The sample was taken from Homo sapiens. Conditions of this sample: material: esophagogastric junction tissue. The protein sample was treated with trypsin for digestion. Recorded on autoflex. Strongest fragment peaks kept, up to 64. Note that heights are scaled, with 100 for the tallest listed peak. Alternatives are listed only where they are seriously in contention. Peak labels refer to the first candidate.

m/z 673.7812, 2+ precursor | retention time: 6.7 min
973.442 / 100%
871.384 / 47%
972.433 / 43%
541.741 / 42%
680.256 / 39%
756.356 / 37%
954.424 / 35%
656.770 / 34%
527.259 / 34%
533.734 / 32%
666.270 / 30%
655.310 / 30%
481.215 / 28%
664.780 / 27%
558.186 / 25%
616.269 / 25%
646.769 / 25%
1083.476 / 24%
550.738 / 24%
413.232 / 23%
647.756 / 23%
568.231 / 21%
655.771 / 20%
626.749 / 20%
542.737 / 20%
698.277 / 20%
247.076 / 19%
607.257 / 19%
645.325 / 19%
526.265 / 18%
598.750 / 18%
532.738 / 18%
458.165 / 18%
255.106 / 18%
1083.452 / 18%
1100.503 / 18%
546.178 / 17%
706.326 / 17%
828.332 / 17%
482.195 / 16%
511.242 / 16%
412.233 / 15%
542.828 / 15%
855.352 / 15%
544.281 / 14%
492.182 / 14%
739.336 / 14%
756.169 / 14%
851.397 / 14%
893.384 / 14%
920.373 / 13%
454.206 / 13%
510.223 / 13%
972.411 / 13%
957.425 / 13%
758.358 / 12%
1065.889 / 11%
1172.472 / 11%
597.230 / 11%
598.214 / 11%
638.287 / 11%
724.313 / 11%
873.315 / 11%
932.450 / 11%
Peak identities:
y3 +HQK 412.233
y4 +D 527.259
y5 +Q 655.310
y6 +T 756.356
y7 +D 871.384
y8 +T 972.433
y9 +Q 1100.503
y10^2+ +M 616.269
b2 +DM 247.076
y4-NH3 510.223
y5-NH3 638.287
y6-NH3 739.336
y8-H2O 954.424
y9-NH3 1083.476
y9-H2O^2+ 541.741
y10-H2O^2+ 607.257
b4-H2O 458.165
p-H2O^2+ 664.780
int(TQDH) 482.195
Call: DMQTDTQDHQK
Est. probability: 99%
PTMs: none; Molecular formula: C52H83N17O23S; Calculated monoisotopic mass: 1345.5568 Da; Share of listed intensity explained: 35%; Protein: NCK-interacting protein with SH3 domain (NCKIPSD, Q9NZQ3); Residues: 490-500; Stretches of unproven order: H9-K11